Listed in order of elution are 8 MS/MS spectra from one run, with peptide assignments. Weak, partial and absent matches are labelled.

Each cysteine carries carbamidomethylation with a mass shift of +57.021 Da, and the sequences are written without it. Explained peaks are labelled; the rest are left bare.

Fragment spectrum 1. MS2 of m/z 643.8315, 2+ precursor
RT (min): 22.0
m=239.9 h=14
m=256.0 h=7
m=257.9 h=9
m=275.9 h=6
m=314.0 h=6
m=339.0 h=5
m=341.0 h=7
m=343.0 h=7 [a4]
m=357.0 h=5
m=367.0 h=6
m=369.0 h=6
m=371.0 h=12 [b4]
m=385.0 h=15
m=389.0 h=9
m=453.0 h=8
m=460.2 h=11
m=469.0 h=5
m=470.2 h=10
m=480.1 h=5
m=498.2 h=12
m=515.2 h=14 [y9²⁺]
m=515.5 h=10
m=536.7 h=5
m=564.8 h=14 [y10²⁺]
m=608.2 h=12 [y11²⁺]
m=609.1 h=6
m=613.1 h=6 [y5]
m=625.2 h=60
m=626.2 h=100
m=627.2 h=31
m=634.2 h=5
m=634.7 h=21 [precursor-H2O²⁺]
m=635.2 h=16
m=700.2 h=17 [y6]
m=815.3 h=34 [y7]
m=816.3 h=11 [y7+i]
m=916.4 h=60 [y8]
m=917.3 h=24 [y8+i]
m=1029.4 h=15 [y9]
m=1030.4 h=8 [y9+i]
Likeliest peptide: ASVITN[+0.9840]SETHVK
How sure: 98%
Mods: deamidation on N6
Chemical formula: C54H91N15O21
Calculated monoisotopic mass: 1285.6514 Da
Backbone bonds with an ion: 7 of 11
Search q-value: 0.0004
Measured neutral mass: 1285.648 Da

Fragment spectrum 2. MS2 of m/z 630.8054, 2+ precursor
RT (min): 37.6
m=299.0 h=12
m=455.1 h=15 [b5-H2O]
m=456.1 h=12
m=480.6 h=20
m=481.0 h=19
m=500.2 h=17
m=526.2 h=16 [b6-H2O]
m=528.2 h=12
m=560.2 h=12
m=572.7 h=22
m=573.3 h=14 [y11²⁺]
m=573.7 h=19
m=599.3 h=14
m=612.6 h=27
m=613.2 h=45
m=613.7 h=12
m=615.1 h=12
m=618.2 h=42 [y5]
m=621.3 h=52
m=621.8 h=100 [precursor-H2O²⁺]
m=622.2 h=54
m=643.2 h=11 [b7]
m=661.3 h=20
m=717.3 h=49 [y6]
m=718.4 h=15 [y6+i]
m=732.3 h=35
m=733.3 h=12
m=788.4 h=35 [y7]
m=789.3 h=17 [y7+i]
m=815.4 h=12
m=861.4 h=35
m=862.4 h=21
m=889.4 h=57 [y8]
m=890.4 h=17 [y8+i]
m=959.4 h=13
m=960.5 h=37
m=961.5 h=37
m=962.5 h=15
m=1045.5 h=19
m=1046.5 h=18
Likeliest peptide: N[+0.9840]GAQTAVDEINK
How sure: 80%
Alternative assignments: anything else (prob. 20%)
Measured neutral mass: 1259.596 Da

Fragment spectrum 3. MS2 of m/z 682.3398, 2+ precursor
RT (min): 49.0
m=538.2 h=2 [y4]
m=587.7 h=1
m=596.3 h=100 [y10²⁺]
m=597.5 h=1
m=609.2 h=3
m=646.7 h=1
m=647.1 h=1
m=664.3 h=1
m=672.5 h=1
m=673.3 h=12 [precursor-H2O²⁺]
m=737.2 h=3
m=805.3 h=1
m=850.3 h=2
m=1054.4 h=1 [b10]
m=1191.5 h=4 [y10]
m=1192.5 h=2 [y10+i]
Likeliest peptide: ATPDELQADIYK
How sure: 99%
Mods: none
Chemical formula: C60H94N14O22
Calculated monoisotopic mass: 1362.6667 Da
Backbone bonds with an ion: 3 of 11
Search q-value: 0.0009
Measured neutral mass: 1362.665 Da

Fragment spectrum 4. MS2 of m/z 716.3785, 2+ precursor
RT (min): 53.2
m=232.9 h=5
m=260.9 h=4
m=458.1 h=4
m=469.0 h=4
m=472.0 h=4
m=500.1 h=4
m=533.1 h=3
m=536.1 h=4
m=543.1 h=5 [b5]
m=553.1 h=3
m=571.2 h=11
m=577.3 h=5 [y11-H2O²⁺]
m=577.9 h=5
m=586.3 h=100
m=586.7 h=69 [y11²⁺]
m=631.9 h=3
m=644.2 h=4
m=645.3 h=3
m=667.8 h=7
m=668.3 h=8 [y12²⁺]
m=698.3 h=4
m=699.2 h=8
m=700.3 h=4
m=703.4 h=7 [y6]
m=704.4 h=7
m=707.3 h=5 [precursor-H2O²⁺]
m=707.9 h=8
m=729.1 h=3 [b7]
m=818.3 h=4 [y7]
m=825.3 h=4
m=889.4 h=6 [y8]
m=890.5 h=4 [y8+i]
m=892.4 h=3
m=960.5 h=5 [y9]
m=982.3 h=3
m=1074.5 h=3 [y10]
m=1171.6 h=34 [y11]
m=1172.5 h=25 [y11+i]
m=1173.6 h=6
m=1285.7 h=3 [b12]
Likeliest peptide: PYPNAADVSELKK
How sure: 99%
Mods: none
Chemical formula: C64H102N16O21
Calculated monoisotopic mass: 1430.7405 Da
Backbone bonds with an ion: 8 of 12
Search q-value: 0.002
Measured neutral mass: 1430.742 Da

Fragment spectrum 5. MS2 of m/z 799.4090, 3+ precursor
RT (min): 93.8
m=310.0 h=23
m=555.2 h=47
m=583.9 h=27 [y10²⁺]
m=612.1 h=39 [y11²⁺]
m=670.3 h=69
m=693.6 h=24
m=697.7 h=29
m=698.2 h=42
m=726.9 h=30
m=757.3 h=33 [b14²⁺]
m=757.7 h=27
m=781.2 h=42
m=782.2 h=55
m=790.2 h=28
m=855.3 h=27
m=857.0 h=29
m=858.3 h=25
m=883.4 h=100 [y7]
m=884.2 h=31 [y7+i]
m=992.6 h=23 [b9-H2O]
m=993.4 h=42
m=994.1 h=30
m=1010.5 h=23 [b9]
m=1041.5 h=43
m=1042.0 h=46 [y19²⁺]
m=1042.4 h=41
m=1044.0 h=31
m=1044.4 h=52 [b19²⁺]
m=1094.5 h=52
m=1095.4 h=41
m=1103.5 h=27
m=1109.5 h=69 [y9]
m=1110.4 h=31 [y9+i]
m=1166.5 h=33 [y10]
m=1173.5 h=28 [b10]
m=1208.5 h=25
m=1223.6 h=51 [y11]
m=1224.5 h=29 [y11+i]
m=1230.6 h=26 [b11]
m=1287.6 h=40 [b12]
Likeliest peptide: WKPLIDGISYGGPEPLFTDYK
How sure: 90%
Mods: none
Chemical formula: C115H166N24O32
Calculated monoisotopic mass: 2395.2100 Da
Backbone bonds with an ion: 7 of 20
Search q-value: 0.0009
Measured neutral mass: 2395.205 Da

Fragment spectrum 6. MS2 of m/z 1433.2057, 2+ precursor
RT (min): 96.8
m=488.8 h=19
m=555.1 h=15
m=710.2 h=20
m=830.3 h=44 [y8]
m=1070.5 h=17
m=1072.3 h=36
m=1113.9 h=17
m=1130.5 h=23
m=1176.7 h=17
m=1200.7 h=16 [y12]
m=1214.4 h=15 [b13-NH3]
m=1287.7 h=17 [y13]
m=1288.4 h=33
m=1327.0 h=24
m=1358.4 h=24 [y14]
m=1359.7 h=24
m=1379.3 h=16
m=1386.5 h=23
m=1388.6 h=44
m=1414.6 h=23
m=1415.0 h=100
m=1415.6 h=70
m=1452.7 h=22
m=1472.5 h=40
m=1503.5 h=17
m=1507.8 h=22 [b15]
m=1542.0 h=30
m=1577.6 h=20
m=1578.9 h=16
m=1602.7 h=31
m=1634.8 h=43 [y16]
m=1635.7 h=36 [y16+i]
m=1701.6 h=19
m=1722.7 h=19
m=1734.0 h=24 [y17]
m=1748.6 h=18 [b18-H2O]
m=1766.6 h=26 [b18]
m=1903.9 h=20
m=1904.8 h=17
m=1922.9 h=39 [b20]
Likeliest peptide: SAAAAVGCAEN[+0.9840]EVYLASTGVIGEPLDATK
How sure: 60%
Alternative assignments: SAAAAVGCAENEVYLASTGVIGEPLDATK selected as M+1 (prob. 30%)
Deamidation and a 13C precursor both add about 1 Da.
Measured neutral mass: 2864.397 Da

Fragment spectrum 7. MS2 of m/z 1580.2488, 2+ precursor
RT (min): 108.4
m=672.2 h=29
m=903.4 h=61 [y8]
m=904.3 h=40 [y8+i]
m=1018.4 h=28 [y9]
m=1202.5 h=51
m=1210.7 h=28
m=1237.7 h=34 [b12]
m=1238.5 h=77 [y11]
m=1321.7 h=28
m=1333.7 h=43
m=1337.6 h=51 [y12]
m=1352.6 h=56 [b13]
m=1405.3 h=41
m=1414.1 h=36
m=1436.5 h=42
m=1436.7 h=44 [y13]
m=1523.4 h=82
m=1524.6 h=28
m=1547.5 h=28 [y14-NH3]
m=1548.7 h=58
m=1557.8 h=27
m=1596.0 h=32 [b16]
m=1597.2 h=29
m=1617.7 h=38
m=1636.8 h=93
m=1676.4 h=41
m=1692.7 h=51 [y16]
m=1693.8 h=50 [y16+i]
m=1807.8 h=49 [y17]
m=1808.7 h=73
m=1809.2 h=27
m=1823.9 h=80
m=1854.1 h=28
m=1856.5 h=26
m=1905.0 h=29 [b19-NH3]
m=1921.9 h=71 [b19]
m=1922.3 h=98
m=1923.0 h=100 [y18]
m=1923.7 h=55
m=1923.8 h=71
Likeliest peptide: DSPAIAVIQTLQDN[+0.9840]GAQVVGYDPEGMENAR
How sure: 80%
Alternative assignments: anything else (prob. 20%)
Measured neutral mass: 3158.483 Da

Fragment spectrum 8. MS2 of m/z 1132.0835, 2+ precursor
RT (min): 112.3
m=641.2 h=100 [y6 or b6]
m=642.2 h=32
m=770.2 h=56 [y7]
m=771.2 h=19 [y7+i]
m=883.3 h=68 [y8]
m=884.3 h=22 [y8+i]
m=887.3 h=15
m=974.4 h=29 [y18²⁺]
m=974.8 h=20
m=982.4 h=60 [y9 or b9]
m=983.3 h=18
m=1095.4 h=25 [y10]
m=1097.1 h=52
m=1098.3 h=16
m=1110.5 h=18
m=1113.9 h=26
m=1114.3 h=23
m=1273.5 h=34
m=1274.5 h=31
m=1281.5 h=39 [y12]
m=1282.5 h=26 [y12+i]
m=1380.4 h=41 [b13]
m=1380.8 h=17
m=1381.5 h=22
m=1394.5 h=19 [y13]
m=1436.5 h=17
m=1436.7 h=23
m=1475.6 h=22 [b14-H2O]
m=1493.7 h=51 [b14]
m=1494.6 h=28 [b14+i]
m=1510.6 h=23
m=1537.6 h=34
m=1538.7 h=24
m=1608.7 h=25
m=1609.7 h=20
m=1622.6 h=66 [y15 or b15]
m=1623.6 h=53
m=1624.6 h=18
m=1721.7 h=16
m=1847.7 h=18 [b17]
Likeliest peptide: TDVPLDLDLDALVLEPQN[+0.9840]GPK
How sure: 85%
Alternative assignments: anything else (prob. 15%)
Mods: deamidation on N18
Chemical formula: C100H163N23O36
Calculated monoisotopic mass: 2262.1631 Da
Backbone bonds with an ion: 7 of 20
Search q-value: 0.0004
Measured neutral mass: 2262.152 Da

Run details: The material is from Rhizobium cf. leguminosarum. Experimental condition: material: whole cell lysate; treatment: sulfoquinovose. The digestion used trypsin. Mass spectrometer LTQ Orbitrap Elite, fragmentation CID. Expect fragment mass errors of up to 0.5 m/z.